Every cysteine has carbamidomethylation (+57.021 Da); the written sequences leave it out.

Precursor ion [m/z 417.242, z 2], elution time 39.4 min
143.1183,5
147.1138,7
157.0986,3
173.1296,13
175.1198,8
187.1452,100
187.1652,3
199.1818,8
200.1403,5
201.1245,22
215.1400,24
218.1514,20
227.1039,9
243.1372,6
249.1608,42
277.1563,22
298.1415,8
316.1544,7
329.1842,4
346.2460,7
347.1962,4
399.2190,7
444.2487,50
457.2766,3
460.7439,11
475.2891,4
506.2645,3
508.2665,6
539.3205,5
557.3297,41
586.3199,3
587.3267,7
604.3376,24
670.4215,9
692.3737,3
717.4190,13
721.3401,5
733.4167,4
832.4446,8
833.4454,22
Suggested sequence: YLLPEAK [0.99]
Molecular formula: C40H64N8O11; Calculated monoisotopic mass: 832.4695 Da; Explained intensity: 45%; Neutral mass: 832.469 Da; Cleavage: one end was not made by the enzyme; Order taken from the database: none
Marked peaks:
- y1, 147.1138
- y2-H2O, 200.1403
- y2-NH3, 201.1245
- y2, 218.1514
- internal PE, 227.1039
- a2, 249.1608
- b2, 277.1563
- internal PEA, 298.1415
- y3-H2O, 329.1842
- y3, 347.1962
- y4, 444.2487
- y5-H2O, 539.3205
- y5, 557.3297
- y6, 670.4215

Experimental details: The sample was prepared from Homo sapiens. Conditions of this sample: material: laser-microdissected glomeruli (FFPE kidney biopsy); clinical group: dense deposit disease. Digestion: trypsin.